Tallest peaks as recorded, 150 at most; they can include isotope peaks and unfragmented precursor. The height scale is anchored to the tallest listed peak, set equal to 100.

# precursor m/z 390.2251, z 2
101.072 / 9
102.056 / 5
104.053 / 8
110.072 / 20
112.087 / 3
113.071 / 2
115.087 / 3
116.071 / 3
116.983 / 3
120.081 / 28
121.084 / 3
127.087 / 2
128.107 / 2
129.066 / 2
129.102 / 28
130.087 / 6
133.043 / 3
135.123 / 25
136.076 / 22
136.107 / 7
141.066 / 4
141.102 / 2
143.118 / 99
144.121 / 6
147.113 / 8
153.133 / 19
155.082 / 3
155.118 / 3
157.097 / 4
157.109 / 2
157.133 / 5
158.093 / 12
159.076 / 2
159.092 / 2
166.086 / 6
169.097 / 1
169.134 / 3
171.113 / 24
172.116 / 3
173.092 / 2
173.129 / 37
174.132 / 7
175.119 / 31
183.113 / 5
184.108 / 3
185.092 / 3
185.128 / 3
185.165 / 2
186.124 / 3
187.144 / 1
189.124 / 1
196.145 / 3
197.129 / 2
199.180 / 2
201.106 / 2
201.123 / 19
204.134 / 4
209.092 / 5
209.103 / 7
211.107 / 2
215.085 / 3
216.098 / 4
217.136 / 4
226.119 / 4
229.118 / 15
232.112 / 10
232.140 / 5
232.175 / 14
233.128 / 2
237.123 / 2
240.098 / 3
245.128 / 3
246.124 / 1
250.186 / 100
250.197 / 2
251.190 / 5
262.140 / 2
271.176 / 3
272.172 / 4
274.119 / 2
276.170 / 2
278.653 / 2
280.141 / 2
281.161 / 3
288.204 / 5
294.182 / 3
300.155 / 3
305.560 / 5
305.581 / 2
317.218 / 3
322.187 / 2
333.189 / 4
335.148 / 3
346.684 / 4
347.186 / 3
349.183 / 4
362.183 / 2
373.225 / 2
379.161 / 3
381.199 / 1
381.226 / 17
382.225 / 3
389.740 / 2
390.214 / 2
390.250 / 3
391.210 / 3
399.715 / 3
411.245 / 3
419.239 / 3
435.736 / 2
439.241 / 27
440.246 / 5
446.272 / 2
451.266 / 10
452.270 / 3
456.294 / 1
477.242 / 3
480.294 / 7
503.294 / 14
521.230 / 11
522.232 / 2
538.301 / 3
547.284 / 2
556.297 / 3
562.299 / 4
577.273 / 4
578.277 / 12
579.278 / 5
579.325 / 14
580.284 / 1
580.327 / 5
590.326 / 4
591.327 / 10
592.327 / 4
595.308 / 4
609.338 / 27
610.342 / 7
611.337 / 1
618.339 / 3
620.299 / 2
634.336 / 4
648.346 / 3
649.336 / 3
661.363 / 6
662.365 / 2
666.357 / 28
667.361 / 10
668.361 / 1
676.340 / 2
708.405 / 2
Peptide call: AVEVMPK(+6.02) (confidence 99%)
Explained intensity: 37% | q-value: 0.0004 | Residues the ladder does not order: none
Interpreted peaks:
* 102.056 = imm E
* 104.053 = imm M
* 135.123 = y1-H2O
* 136.107 = y1-NH3
* 143.118 = a2
* 144.121 = a2 13C
* 153.133 = y1
* 171.113 = b2
* 172.116 = b2 13C
* 232.140 = y4-NH3^2
* 232.175 = y2-H2O
* 250.186 = y2
* 251.190 = y2 13C
* 300.155 = b3
* 381.226 = y3
* 480.294 = y4
* 591.327 = y5-H2O
* 592.327 = y5-H2O 13C
* 609.338 = y5
* 610.342 = y5 13C
* 708.405 = y6

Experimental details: This sample is of Mus musculus origin. Male mice were fed a heavy-lysine SILAC diet for 3-week pulses at different ages (weaning to 7 weeks, with or without a 3-week light chase; 12–15 weeks; 42–45 weeks). The study measured new protein incorporation into cartilage, bone, skin and plasma to follow proteome turnover during skeletal growth and ageing. Conditions of this sample: treatment: pulsed SILAC heavy lysine diet. The peptides result from digestion with trypsin. Fragmentation type: HCD.